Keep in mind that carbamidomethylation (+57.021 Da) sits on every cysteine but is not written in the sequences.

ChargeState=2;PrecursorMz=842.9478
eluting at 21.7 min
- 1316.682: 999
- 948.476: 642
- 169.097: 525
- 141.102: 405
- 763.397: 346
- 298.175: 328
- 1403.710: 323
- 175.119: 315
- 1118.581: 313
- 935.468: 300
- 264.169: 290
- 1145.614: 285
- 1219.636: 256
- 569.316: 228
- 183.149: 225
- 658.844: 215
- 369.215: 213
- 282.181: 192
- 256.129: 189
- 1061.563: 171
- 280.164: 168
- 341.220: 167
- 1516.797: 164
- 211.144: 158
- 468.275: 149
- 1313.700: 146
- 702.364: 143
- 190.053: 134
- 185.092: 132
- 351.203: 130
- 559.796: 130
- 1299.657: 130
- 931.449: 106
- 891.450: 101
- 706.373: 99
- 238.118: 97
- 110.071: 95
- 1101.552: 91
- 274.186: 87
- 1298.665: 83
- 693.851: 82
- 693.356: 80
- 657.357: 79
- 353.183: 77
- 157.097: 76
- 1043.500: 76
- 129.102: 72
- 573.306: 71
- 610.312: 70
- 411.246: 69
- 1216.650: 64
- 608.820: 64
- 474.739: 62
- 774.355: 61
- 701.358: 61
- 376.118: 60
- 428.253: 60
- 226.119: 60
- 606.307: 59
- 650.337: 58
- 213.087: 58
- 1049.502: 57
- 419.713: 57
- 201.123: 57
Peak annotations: y13 1316.68 | y9 948.48 | b2 169.10 | a2 141.10 | y7 763.40 | internal PLS 298.18 | y14 1403.71 | y1 175.12 | y11 1118.58 | b3-H2O 264.17 | y12 1219.64 | y5 569.32 | internal PL-CO 183.15 | y13++ 658.84 | b4 369.22 | b3 282.18 | internal PTG 256.13 | y10 1061.56 | internal PLS-H2O 280.16 | a4 341.22 | y15 1516.80 | internal PL 211.14 | y4 468.28 | y14++ 702.36 | internal SP 185.09 | b4-H2O 351.20 | y11++ 559.80 | y13-NH3 1299.66 | y9-NH3 931.45 | y8 891.45 | y6 706.37 | internal PTG-H2O 238.12 | Imm-H 110.07 | y11-NH3 1101.55 | y2 274.19 | y13-H2O 1298.67 | y14-NH3++ 693.85 | y14-H2O++ 693.36 | internal SP-CO 157.10 | y12++ 610.31 | y3 411.25 | y9++ 474.74 | y13-NH3++ 650.34 | internal LS 201.12
Interpretation: APLSPTGLGQGHTGHVR - 0.99
Molecular formula: C72H117N25O22; Monoisotopic mass: 1683.8805 Da; Mass error: +0.3 ppm; Bond coverage: 15 of 16

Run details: The sample: run type: standard. Fragmentation technique: HCD. No biological sample was used; the peptides were synthesised.